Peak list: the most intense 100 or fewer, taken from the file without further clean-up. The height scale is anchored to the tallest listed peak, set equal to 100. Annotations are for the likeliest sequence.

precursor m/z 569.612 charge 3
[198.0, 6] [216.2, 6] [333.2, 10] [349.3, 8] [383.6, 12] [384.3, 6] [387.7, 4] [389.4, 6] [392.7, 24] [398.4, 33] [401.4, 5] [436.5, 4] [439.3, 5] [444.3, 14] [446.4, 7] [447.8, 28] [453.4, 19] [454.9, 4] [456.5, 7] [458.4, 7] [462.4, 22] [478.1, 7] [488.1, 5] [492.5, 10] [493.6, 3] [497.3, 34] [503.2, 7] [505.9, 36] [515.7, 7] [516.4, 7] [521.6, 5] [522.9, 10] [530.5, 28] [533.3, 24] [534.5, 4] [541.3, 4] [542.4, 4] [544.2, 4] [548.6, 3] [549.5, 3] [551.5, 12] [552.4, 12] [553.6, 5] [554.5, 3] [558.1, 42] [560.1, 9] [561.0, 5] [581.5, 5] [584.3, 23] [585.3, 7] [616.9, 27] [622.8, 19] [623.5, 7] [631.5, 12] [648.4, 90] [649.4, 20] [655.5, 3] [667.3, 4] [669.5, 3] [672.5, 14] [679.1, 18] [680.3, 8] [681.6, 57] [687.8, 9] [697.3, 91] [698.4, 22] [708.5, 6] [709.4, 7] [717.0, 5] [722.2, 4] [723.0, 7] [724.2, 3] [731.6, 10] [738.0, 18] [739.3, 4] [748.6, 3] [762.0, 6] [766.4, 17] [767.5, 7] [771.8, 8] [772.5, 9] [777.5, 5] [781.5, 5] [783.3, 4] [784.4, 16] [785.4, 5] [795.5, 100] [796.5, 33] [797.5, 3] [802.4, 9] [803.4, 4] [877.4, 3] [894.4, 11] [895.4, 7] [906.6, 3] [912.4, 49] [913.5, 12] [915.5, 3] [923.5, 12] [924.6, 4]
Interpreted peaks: 333.2 -> y3, 446.4 -> y4, 533.3 -> y5, 648.4 -> y6, 795.5 -> y7, 398.4 -> y7++, 923.5 -> y8, 462.4 -> y8++, 505.9 -> y9++, 584.3 -> b5, 697.3 -> b6, 784.4 -> b7, 392.7 -> b7++, 912.4 -> b8, 530.5 -> b9++, 631.5 -> b11++, 687.8 -> b12++, 731.6 -> b13++, 516.4 -> y5-NH3, 453.4 -> y8-H2O++, 766.4 -> b7-H2O, 894.4 -> b8-H2O, 447.8 -> b8-H2O++, 679.1 -> b12-H2O++, 534.5 -> y5 13C, 585.3 -> b5 13C, 649.4 -> y6 13C, 698.4 -> b6 13C, 767.5 -> b7-H2O 13C, 785.4 -> b7 13C, 796.5 -> y7 13C, 913.5 -> b8 13C, 924.6 -> y8 13C
Rank 1: NPNEEISQFDSISVK
Confidence in the match: almost certain
Theoretical neutral mass: 1705.8159 Da; Cleavages seen: 9 of 14; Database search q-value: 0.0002; Order taken from the database: N1-E5, V14-K15

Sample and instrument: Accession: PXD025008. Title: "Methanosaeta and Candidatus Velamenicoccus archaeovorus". Sample details: run type: fraction series; organism: Methanosaeta and Candidatus Velamenicoccus archaeovorus (enrichment culture); material: cells; medium: methanogenic medium with limonene as carbon source; extract: 10 000 S pellet (10kS cells); fraction: gel slice 02. Proteins were digested with trypsin. The spectra come from LTQ Orbitrap Velos, and fragmentation was by CID. Fragments were measured at unit resolution, so match them within 0.5 m/z.